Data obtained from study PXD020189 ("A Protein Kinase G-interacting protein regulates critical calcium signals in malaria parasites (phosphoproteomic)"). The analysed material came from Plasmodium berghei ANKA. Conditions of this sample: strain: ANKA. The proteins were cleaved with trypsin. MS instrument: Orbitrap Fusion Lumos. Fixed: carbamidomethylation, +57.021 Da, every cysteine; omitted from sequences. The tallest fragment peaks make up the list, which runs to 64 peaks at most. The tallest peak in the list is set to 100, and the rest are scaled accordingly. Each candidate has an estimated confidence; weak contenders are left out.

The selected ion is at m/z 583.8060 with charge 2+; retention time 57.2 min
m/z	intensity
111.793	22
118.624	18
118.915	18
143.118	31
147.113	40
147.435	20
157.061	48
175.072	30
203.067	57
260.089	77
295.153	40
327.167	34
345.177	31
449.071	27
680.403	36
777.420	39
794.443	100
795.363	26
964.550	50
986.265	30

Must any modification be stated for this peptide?
No, nothing to report.

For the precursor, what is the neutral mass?
The calculation (m/z − 1.00728) × 2 returns 1165.597 Da.

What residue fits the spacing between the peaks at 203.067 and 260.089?
Gap of 57.022 observed, consistent with residue mass 57.021 for glycine (G).

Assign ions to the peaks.
147.11 y1, 680.40 y6, 794.44 y7, 964.55 y9, 203.07 b2, 260.09 b3, 777.42 y7-NH3, 175.07 a2

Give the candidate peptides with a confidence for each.
  SDGLNSFSLVK, 0.99

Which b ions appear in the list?
b2 and b3.

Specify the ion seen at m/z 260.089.
That peak, m/z 260.089, is b3: the first 3 residues (SDG), charge 1+.

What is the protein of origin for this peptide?
Uncharacterized protein (PBANKA_1365100, A0A509AYN3), residues 721 to 731.